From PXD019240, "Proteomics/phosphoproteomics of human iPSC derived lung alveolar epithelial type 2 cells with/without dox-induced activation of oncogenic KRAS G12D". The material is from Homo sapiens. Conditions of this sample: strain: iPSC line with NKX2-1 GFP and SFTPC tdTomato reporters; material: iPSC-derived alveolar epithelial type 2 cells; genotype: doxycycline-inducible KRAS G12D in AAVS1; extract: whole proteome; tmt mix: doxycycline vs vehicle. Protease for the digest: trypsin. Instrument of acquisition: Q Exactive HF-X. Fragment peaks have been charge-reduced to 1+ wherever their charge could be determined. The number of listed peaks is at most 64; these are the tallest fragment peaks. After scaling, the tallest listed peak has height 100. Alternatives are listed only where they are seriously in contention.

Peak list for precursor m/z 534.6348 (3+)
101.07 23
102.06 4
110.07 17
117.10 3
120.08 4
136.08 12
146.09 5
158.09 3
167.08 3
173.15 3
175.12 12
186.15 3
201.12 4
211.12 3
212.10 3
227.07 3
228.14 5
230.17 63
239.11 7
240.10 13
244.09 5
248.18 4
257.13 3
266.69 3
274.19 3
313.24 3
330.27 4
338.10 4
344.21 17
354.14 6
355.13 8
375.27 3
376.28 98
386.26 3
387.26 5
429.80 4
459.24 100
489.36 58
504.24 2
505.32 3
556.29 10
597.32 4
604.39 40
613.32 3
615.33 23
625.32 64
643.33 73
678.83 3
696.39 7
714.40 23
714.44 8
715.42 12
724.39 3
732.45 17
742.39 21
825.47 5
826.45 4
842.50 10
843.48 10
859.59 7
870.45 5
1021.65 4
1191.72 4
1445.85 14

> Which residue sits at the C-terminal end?
The residue is lysine (K).

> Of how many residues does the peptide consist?
It has 10 residues.

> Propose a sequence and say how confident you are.
[TMT6plex]-NDPSVQQDIK[TMT6plex] (confidence 0.99)

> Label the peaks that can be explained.
  101.07 imm. Q
  228.14 int(VQ)
  230.17 intact tag
  244.09 int(QD)
  257.13 int(QQ)
  344.21 b1
  376.28 y1
  459.24 b2
  489.36 y2
  556.29 b3
  604.39 y3
  615.33 a4
  625.32 b4-H2O
  643.33 b4
  714.40 a5
  714.44 y4-H2O
  715.42 y4-NH3
  724.39 b5-H2O
  732.45 y4
  742.39 b5
  842.50 y5-H2O
  843.48 y5-NH3
  870.45 b6

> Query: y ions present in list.
y1, y2, y3 and y4.

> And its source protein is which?
Endoplasmic reticulum chaperone BiP (HSPA5, P11021), residues 104 to 113.